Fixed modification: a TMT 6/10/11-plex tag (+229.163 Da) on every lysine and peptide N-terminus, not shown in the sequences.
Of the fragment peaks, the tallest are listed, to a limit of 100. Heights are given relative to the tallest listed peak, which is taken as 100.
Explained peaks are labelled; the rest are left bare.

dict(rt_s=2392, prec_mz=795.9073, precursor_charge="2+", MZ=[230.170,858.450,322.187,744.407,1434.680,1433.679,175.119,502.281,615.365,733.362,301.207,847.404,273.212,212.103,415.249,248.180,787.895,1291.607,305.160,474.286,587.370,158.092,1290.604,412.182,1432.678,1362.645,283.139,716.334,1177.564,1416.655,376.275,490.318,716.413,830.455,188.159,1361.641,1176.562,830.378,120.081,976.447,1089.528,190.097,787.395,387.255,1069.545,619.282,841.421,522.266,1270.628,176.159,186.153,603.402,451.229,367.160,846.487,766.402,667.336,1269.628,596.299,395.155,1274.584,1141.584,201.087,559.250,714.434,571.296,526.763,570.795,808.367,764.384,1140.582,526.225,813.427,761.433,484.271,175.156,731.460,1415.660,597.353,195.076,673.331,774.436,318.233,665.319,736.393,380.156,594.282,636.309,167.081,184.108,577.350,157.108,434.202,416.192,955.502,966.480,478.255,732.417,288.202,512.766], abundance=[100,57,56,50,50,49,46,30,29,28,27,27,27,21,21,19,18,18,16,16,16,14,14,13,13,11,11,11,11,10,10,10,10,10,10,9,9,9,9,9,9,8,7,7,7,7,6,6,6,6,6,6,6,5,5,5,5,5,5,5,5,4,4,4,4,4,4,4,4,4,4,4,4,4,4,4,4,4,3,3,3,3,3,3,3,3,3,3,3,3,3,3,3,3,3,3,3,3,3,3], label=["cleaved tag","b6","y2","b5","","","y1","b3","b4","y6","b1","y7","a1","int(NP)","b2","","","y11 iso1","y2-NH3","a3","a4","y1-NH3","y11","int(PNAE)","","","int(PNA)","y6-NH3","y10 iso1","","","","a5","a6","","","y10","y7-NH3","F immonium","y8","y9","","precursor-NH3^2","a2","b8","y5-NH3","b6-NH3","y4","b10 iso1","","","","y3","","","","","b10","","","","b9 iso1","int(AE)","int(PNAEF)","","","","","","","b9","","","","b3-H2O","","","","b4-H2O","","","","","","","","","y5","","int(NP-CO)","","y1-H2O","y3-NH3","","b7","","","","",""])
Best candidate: ANSLENPNAEFR (confidence 0.99)
Chemical formula: C65[13C]4H108N19[15N]O23
Monoisotopic mass: 1589.8001 Da
Bonds covered: 11 of 11
Source protein: Cytochrome P450 6g1 (Cyp6g1, Q9V674)
Residues: 200-211
Species: Drosophila melanogaster
Measured neutral mass: 1589.800 Da
Order not fixed by the main ion series: none
Likely also present: HNDAVAEM(+15.99)AEQVDQLNK (3+, m/z 796.07): 376.275 [y1]; 490.318 [y2]; 596.299 [b3]; 603.402 [y3]; 667.336 [b4]; 731.460 [y4]; 766.402 [b5]; 846.487 [y5]; 966.480 [b7]

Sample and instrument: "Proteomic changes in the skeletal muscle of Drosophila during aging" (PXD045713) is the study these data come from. The sample derives from Drosophila melanogaster. Conditions of this sample: run type: fraction series; strain: w1118; material: thorax (skeletal muscle), male; mixed conditions: age 1 week and 8 weeks; fraction: 6. Digested with trypsin. MS instrument: Orbitrap Fusion | fragmentation: HCD.